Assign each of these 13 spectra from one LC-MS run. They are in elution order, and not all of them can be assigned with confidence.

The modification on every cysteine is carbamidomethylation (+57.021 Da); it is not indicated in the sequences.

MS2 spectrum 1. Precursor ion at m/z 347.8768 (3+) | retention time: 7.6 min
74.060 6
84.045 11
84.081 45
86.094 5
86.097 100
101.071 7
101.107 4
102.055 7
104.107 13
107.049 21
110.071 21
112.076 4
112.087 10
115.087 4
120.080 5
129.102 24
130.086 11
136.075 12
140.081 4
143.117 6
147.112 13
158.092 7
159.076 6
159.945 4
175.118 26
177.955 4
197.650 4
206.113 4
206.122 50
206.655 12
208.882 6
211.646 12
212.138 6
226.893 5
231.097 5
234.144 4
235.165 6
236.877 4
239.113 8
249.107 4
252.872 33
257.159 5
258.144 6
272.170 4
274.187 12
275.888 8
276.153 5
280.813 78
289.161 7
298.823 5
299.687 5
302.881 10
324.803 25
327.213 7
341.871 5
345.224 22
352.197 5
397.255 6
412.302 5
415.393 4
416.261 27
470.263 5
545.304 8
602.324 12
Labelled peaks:
- E-H2O immonium, 84.045
- K-NH3 immonium, 84.081
- L/I immonium, 86.097
- K immonium, 101.107
- E immonium, 102.055
- R-NH3 immonium, 112.087
- y1-NH3, 158.092
- y1, 175.118
- b3-H2O++, 211.646
- b3-NH3++, 212.138
- y2-NH3, 257.159
- y2, 274.187
- b2, 327.213
- precursor-H2O+++, 341.871
- y3, 345.224
- a3, 412.302
- y4, 416.261
- y5, 545.304
- y6, 602.324
Possible identities:
1) [+42.0106]-RKLGEAAVR (55%)
2) RK[+42.0106]LGEAAVR (20%)
These differ only in where the modification sits.
Precursor neutral mass: 1040.609 Da

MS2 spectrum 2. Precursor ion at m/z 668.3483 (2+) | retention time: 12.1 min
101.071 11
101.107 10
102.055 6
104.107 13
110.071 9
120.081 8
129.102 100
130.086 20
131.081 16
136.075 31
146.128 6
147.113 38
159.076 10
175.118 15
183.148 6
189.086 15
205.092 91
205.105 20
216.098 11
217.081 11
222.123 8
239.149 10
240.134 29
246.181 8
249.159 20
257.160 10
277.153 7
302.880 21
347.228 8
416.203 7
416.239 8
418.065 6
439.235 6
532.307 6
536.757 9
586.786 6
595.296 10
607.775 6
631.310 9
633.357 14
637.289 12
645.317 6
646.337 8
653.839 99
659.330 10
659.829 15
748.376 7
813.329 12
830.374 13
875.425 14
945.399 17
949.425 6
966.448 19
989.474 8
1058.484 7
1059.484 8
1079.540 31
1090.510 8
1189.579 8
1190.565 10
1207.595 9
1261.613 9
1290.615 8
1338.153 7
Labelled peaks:
- Q immonium, 101.071
- a1, 101.107
- y1-H2O, 129.102
- y1-NH3, 130.086
- y1, 147.113
- b2-H2O, 239.149
- b2-NH3, 240.134
- y2, 246.181
- b2, 257.160
- y3, 347.228
- y5, 532.307
- b9-H2O++, 536.757
- b10-NH3++, 586.786
- b10++, 595.296
- y6, 633.357
- precursor-NH3++, 659.829
- y7, 748.376
- b7, 875.425
- y8-NH3, 949.425
- y8, 966.448
- b8, 989.474
- y9, 1079.540
- b9, 1090.510
- b10, 1189.579
- y10-NH3, 1190.565
- y10, 1207.595
Possible identities:
1) KQLW[+31.9898]DTANTVK (90%)
Share of listed intensity explained: 42%
Taxon: Mus musculus
Precursor neutral mass: 1334.682 Da

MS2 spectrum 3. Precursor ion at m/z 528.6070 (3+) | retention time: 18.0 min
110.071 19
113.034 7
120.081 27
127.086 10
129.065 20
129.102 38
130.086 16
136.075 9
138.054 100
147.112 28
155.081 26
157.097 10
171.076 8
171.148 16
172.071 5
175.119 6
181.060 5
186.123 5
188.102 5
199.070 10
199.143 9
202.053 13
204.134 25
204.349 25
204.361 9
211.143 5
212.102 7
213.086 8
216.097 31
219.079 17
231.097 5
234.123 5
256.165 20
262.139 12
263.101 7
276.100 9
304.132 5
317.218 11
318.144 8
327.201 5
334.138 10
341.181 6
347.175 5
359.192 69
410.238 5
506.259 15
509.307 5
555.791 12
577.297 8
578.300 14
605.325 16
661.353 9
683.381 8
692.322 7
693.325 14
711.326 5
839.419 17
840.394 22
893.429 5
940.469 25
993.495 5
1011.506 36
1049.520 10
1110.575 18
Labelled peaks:
- y1-H2O, 129.102
- y1-NH3, 130.086
- y1, 147.112
- b2-CH4SO, 155.081
- y2-H2O, 186.123
- y2, 204.134
- b3-CH4SO, 212.102
- b2, 219.079
- GVV internal, 256.165
- b3, 276.100
- M[+15.9949]GV internal, 304.132
- y3, 317.218
- b5-CH4SO, 410.238
- y10++, 506.259
- b6-CH4SO, 509.307
- y11++, 555.791
- y12++, 605.325
- y8, 839.419
- y9, 940.469
- y10-H2O, 993.495
- y10, 1011.506
- y11, 1110.575
Possible identities:
1) AM[+15.9949]GVVVATGVNTEIGK + a sodium ion in place of a proton (+21.982 Da) (site open) (90%)
Taxon: Mus musculus
Precursor neutral mass: 1582.799 Da

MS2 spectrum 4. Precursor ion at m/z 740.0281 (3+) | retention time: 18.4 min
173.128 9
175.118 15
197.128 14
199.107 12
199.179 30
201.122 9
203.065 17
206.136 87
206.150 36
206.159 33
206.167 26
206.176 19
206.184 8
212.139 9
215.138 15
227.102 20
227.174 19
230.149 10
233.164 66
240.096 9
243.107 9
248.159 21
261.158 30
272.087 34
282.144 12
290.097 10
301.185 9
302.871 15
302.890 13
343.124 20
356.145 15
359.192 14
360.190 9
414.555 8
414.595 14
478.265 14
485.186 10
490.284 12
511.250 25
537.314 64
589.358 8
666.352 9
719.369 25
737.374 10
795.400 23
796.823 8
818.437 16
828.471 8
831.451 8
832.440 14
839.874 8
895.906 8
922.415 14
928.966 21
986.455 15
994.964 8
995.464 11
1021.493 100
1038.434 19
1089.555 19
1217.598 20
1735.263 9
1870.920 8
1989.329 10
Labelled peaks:
- y1, 175.118
- b2, 203.065
- b3-H2O, 272.087
- PPS internal, 282.144
- b3, 290.097
- b4-H2O, 343.124
- PEE internal, 356.145
- VSAT internal, 359.192
- PPSPV internal, 478.265
- PEEE internal, 485.186
- y9++, 511.250
- y5, 537.314
- y6, 666.352
- y7, 795.400
- y18++, 928.966
- y9, 1021.493
Possible identities:
1) SDSAPPSPVSATVPEEEPPAPR at M+1 (90%)
Share of listed intensity explained: 33%
Taxon: Mus musculus
Precursor neutral mass: 2217.062 Da (M+1 peak)

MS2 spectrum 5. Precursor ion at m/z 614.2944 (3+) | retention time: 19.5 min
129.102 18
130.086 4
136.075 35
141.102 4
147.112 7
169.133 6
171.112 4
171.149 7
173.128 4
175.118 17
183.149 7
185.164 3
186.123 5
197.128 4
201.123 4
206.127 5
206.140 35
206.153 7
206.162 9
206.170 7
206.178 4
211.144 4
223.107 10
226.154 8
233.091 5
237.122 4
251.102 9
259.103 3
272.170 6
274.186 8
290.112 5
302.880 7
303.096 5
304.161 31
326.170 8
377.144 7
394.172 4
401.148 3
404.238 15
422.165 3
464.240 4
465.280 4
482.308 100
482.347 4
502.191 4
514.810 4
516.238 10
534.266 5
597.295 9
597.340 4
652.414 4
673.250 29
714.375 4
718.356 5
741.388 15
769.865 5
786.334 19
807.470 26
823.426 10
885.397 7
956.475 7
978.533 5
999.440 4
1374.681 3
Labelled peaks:
- y1, 175.118
- b2-CH4SO, 197.128
- y2, 304.161
- y4, 516.238
- b6, 673.250
- y6, 741.388
- b7, 786.334
- b8, 885.397
- y8, 956.475
- b9, 999.440
Possible identities:
1) M[+15.9949]LD[-18.0106]AEDIVNTPKPDER (35%)
2) M[+15.9949]LDAED[-18.0106]IVNTPKPDER (35%)
3) M[+15.9949]LDAE[-18.0106]DIVNTPKPDER (20%)
These differ only in where the modification sits.
Taxon: Mus musculus
Precursor neutral mass: 1839.861 Da

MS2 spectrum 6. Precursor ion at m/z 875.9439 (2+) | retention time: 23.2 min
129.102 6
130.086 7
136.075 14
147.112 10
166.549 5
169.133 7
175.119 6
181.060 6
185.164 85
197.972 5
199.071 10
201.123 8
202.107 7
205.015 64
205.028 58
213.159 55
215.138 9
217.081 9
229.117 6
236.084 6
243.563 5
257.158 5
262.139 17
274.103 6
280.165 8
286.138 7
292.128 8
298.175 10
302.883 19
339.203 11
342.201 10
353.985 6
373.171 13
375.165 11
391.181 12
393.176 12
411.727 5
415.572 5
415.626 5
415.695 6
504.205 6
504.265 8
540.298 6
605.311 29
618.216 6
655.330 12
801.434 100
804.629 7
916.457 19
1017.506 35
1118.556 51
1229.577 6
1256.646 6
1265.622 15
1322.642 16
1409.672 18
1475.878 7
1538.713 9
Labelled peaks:
- y1-H2O, 129.102
- y1-NH3, 130.086
- y1, 147.112
- a2, 185.164
- ES-H2O internal, 199.071
- VT internal, 201.123
- b2, 213.159
- TI internal, 215.138
- ES internal, 217.081
- VE internal, 229.117
- y2, 262.139
- ESG internal, 274.103
- PVT-H2O internal, 280.165
- SGF internal, 292.128
- PVT internal, 298.175
- b3, 342.201
- y3-H2O, 373.171
- y3, 391.181
- SGFT internal, 393.176
- y4, 504.265
- PVTIE internal, 540.298
- y5, 605.311
- PVTIEN[+0.9840] internal, 655.330
- y7, 801.434
- y8, 916.457
- y9, 1017.506
- y10, 1118.556
- y11, 1265.622
- y12, 1322.642
- y13, 1409.672
- y14, 1538.713
Possible identities:
1) LVESGFTTDPVTIEN[+0.9840]K (99%)
Share of listed intensity explained: 67%
Taxon: Mus musculus
Precursor neutral mass: 1749.873 Da

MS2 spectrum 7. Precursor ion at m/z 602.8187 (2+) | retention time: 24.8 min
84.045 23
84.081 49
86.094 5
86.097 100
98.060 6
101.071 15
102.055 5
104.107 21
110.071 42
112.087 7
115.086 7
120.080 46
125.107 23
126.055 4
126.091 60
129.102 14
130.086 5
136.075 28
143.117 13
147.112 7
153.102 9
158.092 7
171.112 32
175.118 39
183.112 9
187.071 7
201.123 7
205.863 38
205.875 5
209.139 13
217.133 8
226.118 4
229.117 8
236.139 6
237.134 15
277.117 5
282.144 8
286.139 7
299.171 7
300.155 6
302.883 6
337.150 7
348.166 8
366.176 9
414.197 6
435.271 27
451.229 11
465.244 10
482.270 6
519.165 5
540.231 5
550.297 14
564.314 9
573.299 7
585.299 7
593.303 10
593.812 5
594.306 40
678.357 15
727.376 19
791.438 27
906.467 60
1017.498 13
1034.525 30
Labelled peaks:
- Q-NH3 immonium, 84.045
- K-NH3 immonium, 84.081
- L/I immonium, 86.097
- Q immonium, 101.071
- R-NH3 immonium, 112.087
- F immonium, 120.080
- a1, 143.117
- y1-NH3, 158.092
- b1, 171.112
- y1, 175.118
- DL-CO internal, 201.123
- DL internal, 229.117
- b2-NH3, 282.144
- b2, 299.171
- b3, 414.197
- y3, 435.271
- y4, 550.297
- precursor-H2O++, 593.812
- precursor-NH3++, 594.306
- y5, 678.357
- y6, 791.438
- y7, 906.467
- y8-NH3, 1017.498
- y8, 1034.525
Possible identities:
1) [+42.0106]-KQDLQDLFR (90%)
Share of listed intensity explained: 55%
Taxon: Mus musculus
Precursor neutral mass: 1203.623 Da

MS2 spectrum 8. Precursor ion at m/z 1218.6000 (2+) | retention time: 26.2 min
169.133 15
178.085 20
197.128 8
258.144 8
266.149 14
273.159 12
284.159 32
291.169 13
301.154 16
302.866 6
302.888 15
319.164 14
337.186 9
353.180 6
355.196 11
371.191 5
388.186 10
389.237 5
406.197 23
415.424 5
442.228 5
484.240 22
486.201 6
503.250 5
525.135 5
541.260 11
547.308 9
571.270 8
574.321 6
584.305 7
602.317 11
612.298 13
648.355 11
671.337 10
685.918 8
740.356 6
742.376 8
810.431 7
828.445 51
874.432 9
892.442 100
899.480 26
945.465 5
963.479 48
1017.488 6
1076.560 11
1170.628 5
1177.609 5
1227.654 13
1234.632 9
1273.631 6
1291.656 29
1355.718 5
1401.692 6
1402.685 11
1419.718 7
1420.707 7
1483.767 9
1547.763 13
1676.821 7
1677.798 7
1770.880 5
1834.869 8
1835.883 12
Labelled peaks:
- PV-CO internal, 169.133
- a1, 178.085
- PV internal, 197.128
- y2-H2O, 258.144
- SPV-H2O internal, 266.149
- SPV internal, 284.159
- a2, 291.169
- b2-H2O, 301.154
- b2, 319.164
- PVSA internal, 355.196
- SPVS internal, 371.191
- b3-H2O, 388.186
- y3, 389.237
- b3, 406.197
- PVSAE internal, 484.240
- b4, 503.250
- PVSAEG internal, 541.260
- y5, 547.308
- a5, 574.321
- b5-H2O, 584.305
- b5, 602.317
- y6, 648.355
- b6-H2O, 671.337
- b7-H2O, 742.376
- y8-CH4SO, 828.445
- y18++, 874.432
- y8, 892.442
- y9-CH4SO, 899.480
- y9-H2O, 945.465
- y9, 963.479
- b10, 1017.488
- y10, 1076.560
- y12-CH4SO, 1170.628
- y11, 1177.609
- y13-CH4SO, 1227.654
- y12, 1234.632
- y13-H2O, 1273.631
- y13, 1291.656
- y14-CH4SO, 1355.718
- y14-H2O, 1401.692
- y14-NH3, 1402.685
- y14, 1419.718
- y16-CH4SO, 1483.767
- y16, 1547.763
- y17, 1676.821
- y19-CH4SO, 1770.880
- y19, 1834.869
- y19 isotope, 1835.883
Possible identities:
1) [+42.0106]-YLSPVSAEGAQGGTIAPM[+15.9949]TGTIEK (85%)
Share of listed intensity explained: 85%
Taxon: Mus musculus
Precursor neutral mass: 2435.185 Da

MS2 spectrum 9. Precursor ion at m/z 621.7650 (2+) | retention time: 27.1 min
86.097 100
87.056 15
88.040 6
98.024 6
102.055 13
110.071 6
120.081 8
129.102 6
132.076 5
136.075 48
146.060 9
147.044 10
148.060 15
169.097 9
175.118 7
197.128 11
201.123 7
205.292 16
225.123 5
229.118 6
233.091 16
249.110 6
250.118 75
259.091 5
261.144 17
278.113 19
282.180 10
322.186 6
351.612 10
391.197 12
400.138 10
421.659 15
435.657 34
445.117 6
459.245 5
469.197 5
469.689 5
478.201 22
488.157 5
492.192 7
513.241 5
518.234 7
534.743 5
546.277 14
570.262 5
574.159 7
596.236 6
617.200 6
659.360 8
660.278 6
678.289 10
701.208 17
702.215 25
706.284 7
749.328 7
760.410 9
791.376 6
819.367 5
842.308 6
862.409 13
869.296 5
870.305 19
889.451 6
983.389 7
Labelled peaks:
- L/I immonium, 86.097
- a1, 87.056
- E immonium, 102.055
- Y immonium, 136.075
- y1, 148.060
- a2, 250.118
- y2, 261.144
- b2, 278.113
- PAI internal, 282.180
- b3, 391.197
- b5, 701.208
- b7, 869.296
Possible identities:
1) NYLEQPAILE plus an iron(III) ion in place of three protons (+52.911 Da), site not determined (75%)
Precursor neutral mass: 1241.515 Da

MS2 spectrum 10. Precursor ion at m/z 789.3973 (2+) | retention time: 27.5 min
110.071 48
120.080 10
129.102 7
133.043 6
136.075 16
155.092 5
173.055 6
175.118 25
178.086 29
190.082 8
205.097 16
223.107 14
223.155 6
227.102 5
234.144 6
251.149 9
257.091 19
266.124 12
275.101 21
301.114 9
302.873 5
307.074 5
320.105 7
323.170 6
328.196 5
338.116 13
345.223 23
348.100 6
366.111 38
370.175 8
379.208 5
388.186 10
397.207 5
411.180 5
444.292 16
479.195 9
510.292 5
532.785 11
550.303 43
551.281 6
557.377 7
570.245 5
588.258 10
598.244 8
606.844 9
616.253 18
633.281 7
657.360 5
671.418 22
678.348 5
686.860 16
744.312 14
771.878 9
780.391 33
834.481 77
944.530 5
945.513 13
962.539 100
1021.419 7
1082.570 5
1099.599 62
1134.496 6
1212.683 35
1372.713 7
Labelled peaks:
- H immonium, 110.071
- C(cam) immonium, 133.043
- Y immonium, 136.075
- y1, 175.118
- a1, 178.086
- LH-CO internal, 223.155
- LH internal, 251.149
- HQ internal, 266.124
- y3-NH3, 328.196
- a2, 338.116
- y3, 345.223
- b2-H2O, 348.100
- b2, 366.111
- LHQ internal, 379.208
- CLH internal, 411.180
- y4, 444.292
- b3, 479.195
- y9++, 550.303
- y5, 557.377
- a4, 588.258
- b4-H2O, 598.244
- y10++, 606.844
- b4, 616.253
- y6, 671.418
- y11-NH3++, 678.348
- y11++, 686.860
- b5, 744.312
- precursor-H2O++, 780.391
- y7, 834.481
- y8-NH3, 945.513
- y8, 962.539
- b7, 1021.419
- y9-NH3, 1082.570
- y9, 1099.599
- b8, 1134.496
- y10, 1212.683
- y11, 1372.713
Possible identities:
1) [+42.0106]-YCLHQYNIVGLR (85%)
Share of listed intensity explained: 77%
Taxon: Mus musculus
Precursor neutral mass: 1576.780 Da

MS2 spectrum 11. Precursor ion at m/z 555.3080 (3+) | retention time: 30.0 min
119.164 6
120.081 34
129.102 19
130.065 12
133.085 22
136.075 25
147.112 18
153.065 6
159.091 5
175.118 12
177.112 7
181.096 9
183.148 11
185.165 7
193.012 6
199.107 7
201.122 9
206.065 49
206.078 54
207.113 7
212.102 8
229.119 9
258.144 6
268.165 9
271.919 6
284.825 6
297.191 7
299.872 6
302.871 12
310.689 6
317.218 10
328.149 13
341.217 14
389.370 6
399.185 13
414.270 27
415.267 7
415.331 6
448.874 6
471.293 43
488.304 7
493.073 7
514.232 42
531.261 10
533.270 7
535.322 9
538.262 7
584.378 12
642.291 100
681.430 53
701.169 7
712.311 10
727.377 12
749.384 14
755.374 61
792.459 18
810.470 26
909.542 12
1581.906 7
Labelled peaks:
- y1-H2O, 129.102
- y1, 147.112
- VE-CO internal, 201.122
- GPG internal, 212.102
- VE internal, 229.119
- PLG internal, 268.165
- y3, 317.218
- y7++, 341.217
- y4, 414.270
- y5, 471.293
- b5, 514.232
- PLGPGI internal, 535.322
- y6, 584.378
- b6, 642.291
- y7, 681.430
- a7, 727.377
- b7, 755.374
- y8-H2O, 792.459
- y8, 810.470
- y9, 909.542
Possible identities:
1) M[+15.9949]GLVD[-18.0106]QLVEPLGPGIK (85%)
Share of listed intensity explained: 53%
Taxon: Mus musculus
Precursor neutral mass: 1662.902 Da

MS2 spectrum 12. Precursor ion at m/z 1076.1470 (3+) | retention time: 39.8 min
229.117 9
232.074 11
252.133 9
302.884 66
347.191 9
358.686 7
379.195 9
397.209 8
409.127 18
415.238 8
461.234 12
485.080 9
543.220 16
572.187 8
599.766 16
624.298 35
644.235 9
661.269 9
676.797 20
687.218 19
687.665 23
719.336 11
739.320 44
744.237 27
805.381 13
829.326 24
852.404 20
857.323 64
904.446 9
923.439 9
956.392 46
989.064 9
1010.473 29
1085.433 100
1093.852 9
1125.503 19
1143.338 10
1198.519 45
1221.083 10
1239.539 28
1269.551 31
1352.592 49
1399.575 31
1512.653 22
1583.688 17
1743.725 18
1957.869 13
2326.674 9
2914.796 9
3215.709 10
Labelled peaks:
- VE internal, 229.117
- CA internal, 232.074
- y3, 347.191
- b3, 409.127
- y4, 461.234
- b9++, 543.220
- b4, 572.187
- b10++, 599.766
- y5, 624.298
- b12-H2O++, 676.797
- b5, 687.218
- y6, 739.320
- b6, 744.237
- a7, 829.326
- y7, 852.404
- b7, 857.323
- y8, 923.439
- b8, 956.392
- y9, 1010.473
- b9, 1085.433
- y10, 1125.503
- b10, 1198.519
- y11, 1239.539
- b11, 1269.551
- b12-H2O, 1352.592
- y12, 1399.575
- y13, 1512.653
- y14, 1583.688
- y15, 1743.725
- y17, 1957.869
Possible identities:
1) CHQ[-17.0265]YDGLVELATICALCNDSALDYNEAK (75%)
Precursor neutral mass: 3225.419 Da

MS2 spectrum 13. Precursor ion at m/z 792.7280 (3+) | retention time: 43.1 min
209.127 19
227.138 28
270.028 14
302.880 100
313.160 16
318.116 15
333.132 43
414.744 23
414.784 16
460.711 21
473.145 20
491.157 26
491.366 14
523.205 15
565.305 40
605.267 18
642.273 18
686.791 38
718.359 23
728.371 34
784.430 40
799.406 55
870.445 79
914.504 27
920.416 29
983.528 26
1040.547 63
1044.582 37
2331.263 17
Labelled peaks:
- b2-H2O, 209.127
- b2, 227.138
- y5, 565.305
- b5, 605.267
- b6, 718.359
- y6, 728.371
- y7, 799.406
- y8, 870.445
- b8, 920.416
- y9, 983.528
- y10, 1040.547
Possible identities:
1) [+42.0106]-LAACFLDSMATLGLAAYGYGIR (35%)
Precursor neutral mass: 2375.162 Da

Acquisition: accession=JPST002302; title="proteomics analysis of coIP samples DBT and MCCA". The sample was taken from Mus musculus. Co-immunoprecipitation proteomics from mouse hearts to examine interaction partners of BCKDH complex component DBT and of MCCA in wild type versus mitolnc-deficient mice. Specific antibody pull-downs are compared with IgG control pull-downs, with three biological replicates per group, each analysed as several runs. Sample details: treatment: anti-MCCA antibody pull-down. Protease used: trypsin. Data were collected with HCD fragmentation on Q Exactive.